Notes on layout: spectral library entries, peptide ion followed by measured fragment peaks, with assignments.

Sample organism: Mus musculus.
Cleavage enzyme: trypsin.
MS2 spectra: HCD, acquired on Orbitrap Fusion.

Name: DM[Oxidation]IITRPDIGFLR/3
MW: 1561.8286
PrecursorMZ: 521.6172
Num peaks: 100
136.039 20
136.076 23
147.113 45
153.065 26
154.050 35
156.113 22
158.093 55 y1-NH3
164.035 47
171.077 226
171.112 23 internal IG
173.449 51
175.119 273 y1
176.038 37
181.061 92
182.045 787
197.129 20 internal IT-H2O
199.072 235 b2-CH4SO
199.181 92
209.128 28
213.086 26 internal PD
215.139 23 internal IT
216.136 32
221.060 39
227.139 151
227.179 27
234.145 44
235.109 51
241.130 94
246.044 167
249.124 36
255.137 19
258.156 34 internal TR
263.071 493 b2
265.069 24
266.151 71
271.177 73 y2-NH3
277.118 19
284.163 67
288.203 26 y2
294.152 34
312.158 42 b3-CH4SO
326.178 23
371.242 60 internal ITR
376.156 51 b3
379.237 23
407.233 20
409.233 50 y7^2
444.284 49
461.945 19
462.275 40
470.243 57
475.262 22 internal M[Oxidation]IIT
478.773 41 y8-NH3^2
480.278 22
484.324 51 internal IITR
487.287 63 y8^2
488.611 42
492.294 139 y4
494.282 72
500.283 40 parent-CH4SO^3
500.622 50 parent-CH4SO^3 13C
513.291 37
515.801 20
537.809 482 y9^2
570.303 24
572.326 20
583.322 136
585.342 47 y10-H2O^2
594.352 997 y10^2
599.341 30
605.380 480 y5
616.369 21
630.367 23
640.342 25
641.886 25 y11-H2O^2
642.381 41 y11-NH3^2
650.893 999 y11^2
655.886 139
696.406 181
706.403 42
720.397 39
722.375 50
753.424 35
754.417 22
759.412 31
760.401 19
786.372 27
787.399 46
800.439 22 y7-NH3
817.459 391 y7
866.509 48
872.500 68
900.500 53
956.541 34 y8-NH3
985.588 60
1013.580 101
1057.579 103 y9-NH3
1098.665 38
1126.664 28
1170.665 19 y10-NH3
Match confidence: firm, 99%

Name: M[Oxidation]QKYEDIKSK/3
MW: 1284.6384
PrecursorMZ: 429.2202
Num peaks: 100
126.055 36
129.102 999 y1-H2O
130.086 131 y1-NH3
136.076 295 Y immonium
139.086 32
141.103 30
144.065 35
147.113 162 y1
155.118 39
157.107 24
158.093 34
165.069 89
167.081 32
171.112 40
173.442 43
175.119 136
183.113 30
185.092 25
195.076 28
195.113 26
198.124 40
199.109 33
201.124 52
209.093 70
212.102 22 b2-CH4SO
216.134 124 y2-H2O
222.124 40
226.120 66
227.107 22
234.145 320 y2
237.087 51
238.166 165 y4^2
239.153 35
240.134 78
242.186 50
244.133 43
245.076 21
250.119 67
251.177 65
260.197 32
265.119 61
267.145 38
276.101 41 b2
278.115 100
293.115 38
306.150 36
323.170 35
329.220 22 internal IKS
339.200 23
344.230 84 y3-H2O
345.218 50
350.688 24
351.185 35
362.241 306 y3
363.697 21
365.185 24
372.214 28
375.200 21
385.189 37
396.220 25
399.216 30
402.210 27
403.198 32
408.141 101 internal YED
412.200 23
413.180 26
420.224 53 internal QKY
424.222 32
468.240 22
472.240 23
474.269 28
475.322 73 y4
486.246 37
487.232 22
493.232 24
503.287 35
508.287 26
532.255 25
536.248 41
545.290 20
555.290 24
561.291 21 y9-NH3^2
573.303 34
589.307 128
590.340 134
600.305 21
603.318 24
605.286 32
632.322 23
647.288 30
674.275 29
682.339 30
683.352 26
700.360 69
701.372 72
713.288 21
719.395 71 y6
730.314 33
746.403 38
882.458 49 y7
Match confidence: firm, 99%

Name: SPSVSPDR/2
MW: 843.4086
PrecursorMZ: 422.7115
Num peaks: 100
102.054 90
110.071 303
112.088 64 R-NH3 immonium
113.071 43
115.086 44
116.070 70
120.080 87
126.055 66
129.102 480
130.086 175
136.075 385
139.086 85
141.102 56
142.123 77
143.118 99
147.113 191
149.406 40
151.087 33
155.082 84
157.097 860 a2
157.133 205
158.095 142 y1-NH3
159.113 145 internal SV-CO
167.081 114 b2-H2O
171.077 34
171.113 45
172.070 63
173.128 93
173.433 83
175.084 52
175.119 952 y1
181.063 33
181.101 37
185.092 564 b2
185.127 88
185.161 37
186.093 60
187.109 57 internal SV
187.144 122
197.130 62
199.108 39
209.094 49
213.087 91 internal PD
224.105 38
227.106 72
230.077 42
237.125 69
247.109 34
248.159 144
254.114 221 b3-H2O
266.153 70
272.125 91 b3
273.124 86 y2-NH3
278.148 90 y5-H2O^2
284.165 36
286.143 79
290.147 65 y2
310.161 35
327.168 48
341.679 49
343.206 58
353.180 50 b4-H2O
356.155 73
359.187 47
360.235 69
370.174 277 y3-NH3
379.196 78 y7^2
387.200 228 y3
396.193 50
397.182 45
402.287 52
414.207 115
431.236 124
439.202 63
442.240 182
456.230 45
457.204 159 y4-NH3
472.250 129
474.235 695 y4
484.215 50
489.271 98
490.292 49
530.300 113
545.289 147
555.290 132 y5-H2O
573.299 382 y5
603.314 49
619.284 71
622.303 45
630.308 49
631.356 253
632.338 74
642.334 98
659.382 161
660.335 999 y6
662.353 89
670.322 57
732.404 204
733.385 49
757.386 58 y7
Match confidence: firm, 99%